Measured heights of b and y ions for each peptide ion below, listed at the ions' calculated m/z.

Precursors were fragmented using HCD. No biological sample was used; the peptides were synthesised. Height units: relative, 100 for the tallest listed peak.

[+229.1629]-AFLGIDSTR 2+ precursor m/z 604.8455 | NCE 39
175.119 / 39 y1
276.167 / 6 y2
301.207 / 38 b1
363.199 / 100 y3
448.276 / 36 b2
478.226 / 4 y4
561.360 / 23 b3
591.310 / 2 y5
618.381 / 47 b4
648.331 / 15 y6
731.465 / 14 b5
761.415 / 10 y7
846.492 / 45 b6
908.484 / 16 y8
933.524 / 7 b7

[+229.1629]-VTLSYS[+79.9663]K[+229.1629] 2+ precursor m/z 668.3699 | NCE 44
329.239 / 100 b1
376.276 / 55 y1
430.286 / 92 b2
543.370 / 44 b3
630.402 / 36 b4

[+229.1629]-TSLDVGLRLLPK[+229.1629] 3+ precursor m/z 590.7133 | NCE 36
237.168 / 4 y2²⁺
331.218 / 4 b1
376.276 / 5 y1
418.250 / 2 b2
473.328 / 30 y2
513.355 / 2 y7²⁺
531.334 / 3 b3
536.322 / 8 b8²⁺
562.889 / 100 y8²⁺
586.413 / 5 y3
592.864 / 2 b9²⁺
620.403 / 1 y9²⁺
646.361 / 48 b4
649.406 / 3 b10²⁺
699.497 / 5 y4
720.461 / 4 y11²⁺
745.429 / 4 b5
802.451 / 6 b6
915.535 / 2 b7

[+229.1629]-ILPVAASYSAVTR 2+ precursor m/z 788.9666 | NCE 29
175.119 / 7 y1
343.254 / 46 b1
456.338 / 83 b2
553.391 / 1 b3
561.301 / 3 y11²⁺
617.843 / 3 y12²⁺
652.460 / 7 b4
723.497 / 5 b5
783.400 / 5 y7
794.534 / 5 b6
854.437 / 6 y8
881.566 / 2 b7
925.474 / 10 y9
1024.542 / 2 y10
1121.595 / 100 y11
1202.698 / 1 b10
1234.679 / 41 y12
1301.767 / 2 b11
1402.814 / 4 b12

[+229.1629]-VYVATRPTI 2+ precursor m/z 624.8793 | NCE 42
132.102 / 3 y1
233.150 / 29 y2
329.239 / 100 b1
330.202 / 60 y3
460.282 / 46 b6²⁺
486.303 / 9 y4
492.302 / 76 b2
508.808 / 3 b7²⁺
559.332 / 7 b8²⁺
587.351 / 6 y5
591.370 / 67 b3
658.388 / 13 y6
662.407 / 55 b4
757.457 / 13 y7
763.455 / 20 b5
919.556 / 2 b6
920.520 / 37 y8

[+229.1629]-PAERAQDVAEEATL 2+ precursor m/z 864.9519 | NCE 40
132.102 / 8 y1
233.150 / 24 y2
398.260 / 8 b2
499.267 / 100 b7²⁺
527.303 / 14 b3
548.801 / 22 b8²⁺
584.320 / 35 b9²⁺
648.841 / 61 b10²⁺
713.362 / 55 b11²⁺
748.881 / 12 b12²⁺
882.500 / 4 b6
997.526 / 32 b7
1096.595 / 4 b8
1167.632 / 6 b9
1296.675 / 8 b10
1425.717 / 7 b11